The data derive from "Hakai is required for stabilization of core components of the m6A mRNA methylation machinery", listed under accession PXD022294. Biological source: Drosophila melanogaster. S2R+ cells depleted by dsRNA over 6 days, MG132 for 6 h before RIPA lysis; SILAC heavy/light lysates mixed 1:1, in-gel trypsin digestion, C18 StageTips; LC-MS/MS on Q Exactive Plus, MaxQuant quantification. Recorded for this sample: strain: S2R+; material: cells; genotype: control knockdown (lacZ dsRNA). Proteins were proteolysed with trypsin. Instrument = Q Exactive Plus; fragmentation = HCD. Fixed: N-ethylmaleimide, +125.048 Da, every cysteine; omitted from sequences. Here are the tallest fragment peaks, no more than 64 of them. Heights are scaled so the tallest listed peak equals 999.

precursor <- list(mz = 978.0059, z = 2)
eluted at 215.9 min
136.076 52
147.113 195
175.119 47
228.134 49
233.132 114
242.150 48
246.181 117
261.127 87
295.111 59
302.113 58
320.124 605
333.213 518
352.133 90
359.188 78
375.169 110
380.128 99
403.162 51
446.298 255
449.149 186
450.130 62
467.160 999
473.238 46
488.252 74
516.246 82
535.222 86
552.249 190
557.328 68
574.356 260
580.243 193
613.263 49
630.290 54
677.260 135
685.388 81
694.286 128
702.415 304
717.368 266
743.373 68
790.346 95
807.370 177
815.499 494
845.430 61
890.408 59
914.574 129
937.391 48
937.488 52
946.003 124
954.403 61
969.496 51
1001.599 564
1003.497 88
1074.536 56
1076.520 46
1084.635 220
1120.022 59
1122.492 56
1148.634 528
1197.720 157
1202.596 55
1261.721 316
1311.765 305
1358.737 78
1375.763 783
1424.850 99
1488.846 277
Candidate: DGFM[Oxidation]INLM[Oxidation]SVLQQLSVK
Confidence: very high, 99%
Monoisotopic mass: 1953.9904 Da; Precursor mass error: +3.5 ppm; Matched intensity: 89%; Bond coverage: 14 of 16; Protein match: Ubiquitin conjugation factor E4 B (Ube4B, Q9VK44); Taxon: Drosophila melanogaster; Order not shown by the fragments: D1-F3
Marked peaks:
467.160,b(4)
1375.763,y(12)
320.124,b(3)
1001.599,y(9)
1148.634,y(10)
333.213,y(3)
815.499,y(7)
1261.721,y(11)
1311.765,y(12)-CH4SO
702.415,y(6)
1488.846,y(13)
574.356,y(5)
446.298,y(4)
1084.635,y(10)-CH4SO
147.113,y(1)
580.243,b(5)
552.249,a(5)
449.149,b(4)-H2O
807.370,b(7)
1197.720,y(11)-CH4SO
677.260,b(6)-NH3
914.574,y(8)
694.286,b(6)
946.003,parent-CH4SO^2
246.181,y(2)
233.132,int(M[Oxidation]I-CO)
375.169,int(M[Oxidation]IN)
1424.850,y(13)-CH4SO
790.346,b(7)-NH3
352.133,int(GFM[Oxidation])
261.127,int(M[Oxidation]I)
516.246,b(5)-CH4SO
685.388,y(6)-NH3
1358.737,y(12)-NH3
488.252,int(M[Oxidation]INL)
743.373,b(7)-CH4SO
557.328,y(5)-NH3
954.403,b(8)
295.111,int(FM[Oxidation])
890.408,b(8)-CH4SO
302.113,b(3)-H2O
1122.492,b(10)-H2O
630.290,b(6)-CH4SO
969.496,parent-NH3^2
403.162,b(4)-CH4SO
228.134,int(IN)
242.150,int(LQ)